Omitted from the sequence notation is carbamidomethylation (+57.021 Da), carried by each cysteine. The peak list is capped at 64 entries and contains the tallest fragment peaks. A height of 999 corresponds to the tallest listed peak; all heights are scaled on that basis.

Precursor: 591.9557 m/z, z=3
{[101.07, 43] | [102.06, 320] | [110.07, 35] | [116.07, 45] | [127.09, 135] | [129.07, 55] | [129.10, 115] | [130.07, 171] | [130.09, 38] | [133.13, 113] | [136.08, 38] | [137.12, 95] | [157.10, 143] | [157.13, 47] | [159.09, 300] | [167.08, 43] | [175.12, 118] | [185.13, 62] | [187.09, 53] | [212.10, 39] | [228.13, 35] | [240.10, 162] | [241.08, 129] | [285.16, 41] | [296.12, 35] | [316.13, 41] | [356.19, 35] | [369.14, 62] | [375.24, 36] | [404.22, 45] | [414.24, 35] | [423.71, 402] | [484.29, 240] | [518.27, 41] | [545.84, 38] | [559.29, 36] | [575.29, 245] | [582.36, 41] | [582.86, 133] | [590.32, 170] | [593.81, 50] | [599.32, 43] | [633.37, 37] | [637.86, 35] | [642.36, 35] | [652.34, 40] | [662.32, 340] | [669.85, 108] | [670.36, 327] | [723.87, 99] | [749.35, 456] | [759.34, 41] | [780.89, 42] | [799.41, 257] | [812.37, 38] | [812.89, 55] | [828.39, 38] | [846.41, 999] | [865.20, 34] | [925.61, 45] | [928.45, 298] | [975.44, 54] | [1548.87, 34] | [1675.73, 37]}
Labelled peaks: y9 (846.41) | y8 (749.35) | y9^2+ (423.71) | y7 (662.32) | b7 (670.36) | Imm-E (102.06) | Imm-W (159.09) | b9 (928.45) | b8 (799.41) | y6 (575.29) | b6 (484.29) | b3-H2O^2+ (127.09) | y1 (175.12) | y4 (404.22) | y5 (518.27) | int(AAAA) (285.16) | int(WE) (316.13) | y9-H2O (828.39)
Candidate: KAAAAAWEEPSSGNGTAR, secure, 99%
Molecular formula: C74H116N24O27
Mass error: +0.6 ppm
Backbone bonds with an ion: 10 of 17
From protein: Protein RCC2 (RCC2, Q9P258)
Protein positions: 5-22
Taxon: Homo sapiens
Precursor neutral mass: 1772.845 Da

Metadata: The sample analysed here came from Homo sapiens. Recorded for this sample: material: cultured cells; method: SILAC triplex (light, medium, heavy), Q Exactive HCD DDA; mixed cell types: embryonic stem cells, embryonic stem cell-derived MSC, bone marrow-derived MSC; extract: nuclear protein fraction; fraction: 6. Proteins were proteolysed with trypsin. MS2 fragmentation method: HCD.